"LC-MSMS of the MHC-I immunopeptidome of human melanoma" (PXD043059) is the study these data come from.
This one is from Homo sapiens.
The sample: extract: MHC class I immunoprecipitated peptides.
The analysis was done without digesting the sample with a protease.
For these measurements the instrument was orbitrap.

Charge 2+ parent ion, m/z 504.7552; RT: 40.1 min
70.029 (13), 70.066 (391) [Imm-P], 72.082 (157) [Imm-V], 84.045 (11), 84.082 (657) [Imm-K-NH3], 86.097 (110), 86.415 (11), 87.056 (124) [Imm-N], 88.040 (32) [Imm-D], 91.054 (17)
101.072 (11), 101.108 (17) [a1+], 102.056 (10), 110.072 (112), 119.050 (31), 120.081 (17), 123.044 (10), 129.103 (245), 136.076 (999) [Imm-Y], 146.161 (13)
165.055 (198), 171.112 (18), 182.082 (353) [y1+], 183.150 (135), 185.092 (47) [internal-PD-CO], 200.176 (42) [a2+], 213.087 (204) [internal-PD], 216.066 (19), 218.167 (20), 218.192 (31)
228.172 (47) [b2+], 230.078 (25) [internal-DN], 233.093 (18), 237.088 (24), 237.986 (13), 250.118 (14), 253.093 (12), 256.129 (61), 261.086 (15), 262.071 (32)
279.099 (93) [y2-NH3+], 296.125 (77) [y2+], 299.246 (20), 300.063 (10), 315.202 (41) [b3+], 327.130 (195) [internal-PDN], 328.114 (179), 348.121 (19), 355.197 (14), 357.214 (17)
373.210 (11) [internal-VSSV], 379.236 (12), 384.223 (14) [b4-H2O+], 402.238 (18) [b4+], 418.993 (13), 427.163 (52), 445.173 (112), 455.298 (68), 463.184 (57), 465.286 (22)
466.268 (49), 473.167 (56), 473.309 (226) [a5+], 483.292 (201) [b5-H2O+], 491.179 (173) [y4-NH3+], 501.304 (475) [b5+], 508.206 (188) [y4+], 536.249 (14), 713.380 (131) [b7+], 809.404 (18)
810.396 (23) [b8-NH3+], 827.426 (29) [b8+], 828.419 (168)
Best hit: KVSSVPDNY
Confidence: confident
Modifications: none; Chemical formula: C44H69N11O16; Theoretical neutral mass: 1007.4924 Da; Mass error: +3.4 ppm; Bonds covered: 6 of 8; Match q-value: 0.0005; Protein match: Diphthine--ammonia ligase (DPH6, Q7L8W6); Species: Homo sapiens; Precursor neutral mass: 1007.496 Da; Stretches of unproven order: K1-V2, P6-D7